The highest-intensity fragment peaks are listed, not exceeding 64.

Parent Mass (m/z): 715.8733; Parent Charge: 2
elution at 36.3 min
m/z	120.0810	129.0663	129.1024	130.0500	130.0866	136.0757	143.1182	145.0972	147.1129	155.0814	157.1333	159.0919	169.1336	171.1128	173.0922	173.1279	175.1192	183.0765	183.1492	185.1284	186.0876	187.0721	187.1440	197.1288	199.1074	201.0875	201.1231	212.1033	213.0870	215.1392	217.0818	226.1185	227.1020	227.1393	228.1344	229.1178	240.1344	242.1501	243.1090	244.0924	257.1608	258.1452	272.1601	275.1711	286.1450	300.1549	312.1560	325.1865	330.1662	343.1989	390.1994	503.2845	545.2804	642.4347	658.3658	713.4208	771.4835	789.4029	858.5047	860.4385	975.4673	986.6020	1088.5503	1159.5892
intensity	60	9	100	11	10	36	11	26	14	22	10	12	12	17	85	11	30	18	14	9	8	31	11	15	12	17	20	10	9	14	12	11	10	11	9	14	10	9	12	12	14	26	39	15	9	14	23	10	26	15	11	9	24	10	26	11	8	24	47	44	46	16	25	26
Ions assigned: 173.0922 b2 | 975.4673 y8 | 860.4385 y7 | 272.1601 b3 | 175.1192 y1 | 145.0972 a2 | 1159.5892 y10 | 658.3658 y5 | 1088.5503 y9 | 789.4029 y6 | 545.2804 y4 | 155.0814 b2-H2O | 343.1989 b4 | 300.1549 internal ALD | 325.1865 b4-H2O | 242.1501 internal AVA
Match: TAVALDAMLNQQR
Assignment confidence: 0.99
Modifications: none; Molecular formula: C59H103N19O20S; Calculated monoisotopic mass: 1429.7347 Da; Bonds covered: 9 of 12; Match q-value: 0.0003; Stretches of unproven order: T1-A2, N10-Q12

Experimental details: Sample details: organism: Alternaria alternata; material: resting conidia. Cleaved with trypsin. MS instrument: Q Exactive.